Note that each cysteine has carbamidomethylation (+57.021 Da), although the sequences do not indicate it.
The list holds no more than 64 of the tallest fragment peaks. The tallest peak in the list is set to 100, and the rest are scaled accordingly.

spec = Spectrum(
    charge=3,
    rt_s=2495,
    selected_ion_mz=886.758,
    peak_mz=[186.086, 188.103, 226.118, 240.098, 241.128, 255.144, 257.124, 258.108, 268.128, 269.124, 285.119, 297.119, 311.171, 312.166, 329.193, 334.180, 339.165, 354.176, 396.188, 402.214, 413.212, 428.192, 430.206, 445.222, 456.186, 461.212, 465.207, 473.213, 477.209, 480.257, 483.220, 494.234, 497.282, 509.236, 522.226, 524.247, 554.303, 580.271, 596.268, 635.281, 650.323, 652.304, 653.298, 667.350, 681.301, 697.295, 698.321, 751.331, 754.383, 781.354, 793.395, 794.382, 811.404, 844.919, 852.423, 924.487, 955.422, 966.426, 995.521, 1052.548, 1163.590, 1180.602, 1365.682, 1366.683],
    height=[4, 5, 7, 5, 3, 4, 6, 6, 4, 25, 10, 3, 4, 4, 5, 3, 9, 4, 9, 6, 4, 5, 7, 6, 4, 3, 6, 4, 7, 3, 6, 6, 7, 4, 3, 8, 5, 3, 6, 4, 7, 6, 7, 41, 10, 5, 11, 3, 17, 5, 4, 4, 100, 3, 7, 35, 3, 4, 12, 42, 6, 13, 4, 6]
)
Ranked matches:
1. GFPGNPGAP[+15.9949]GSP[+15.9949]GPAGQQGAIGSP[+15.9949]GPAGPR [35%]
What each peak is: 329.193 [y3], 497.282 [y5], 554.303 [y6], 667.350 [y7], 334.180 [y7^2+], 754.383 [y8], 811.404 [y9], 924.487 [y10], 995.521 [y11], 1052.548 [y12], 1180.602 [y13], 1365.682 [y15], 852.423 [y19^2+], 473.213 [b5], 698.321 [b8], 955.422 [b11], 255.144 [y2-17], 312.166 [y3-17], 480.257 [y5-17], 650.323 [y7-17], 793.395 [y9-18], 794.382 [y9-17], 456.186 [b5-17], 681.301 [b8-17], 445.222 [a5], 186.086 [internal GQ], 226.118 [internal PGA], 240.098 [internal P[+15.9949]GS-18], 257.124 [internal QQ], 258.108 [internal P[+15.9949]GS], 268.128 [internal P[+15.9949]GP], 269.124 [internal PGN], 339.165 [internal PGAP[+15.9949]], 354.176 [internal PAGQ], 396.188 [internal PGAP[+15.9949]G], 483.220 [internal PGAP[+15.9949]GS], 494.234 [internal PGNPGA], 524.247 [internal P[+15.9949]GPAGQ], 1366.683 [y15 13C]

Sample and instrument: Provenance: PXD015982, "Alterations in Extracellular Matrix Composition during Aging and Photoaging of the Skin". The analysed material came from Homo sapiens. Cryo-milled skin was extracted step-wise into a cellular fraction (NaCl/CHAPS), a soluble ECM fraction (chaotrope) and an insoluble ECM fraction (CNBr digest). Each fraction was digested by FASP with trypsin and analysed by nanoLC C18 120-min gradient on an LTQ Orbitrap Velos with top-20 CID. Sample details: material: skin, hip; extract: insoluble ECM fraction (CNBr digest). The digesting enzyme was trypsin. How were the spectra acquired? On LTQ Orbitrap Velos, using HCD.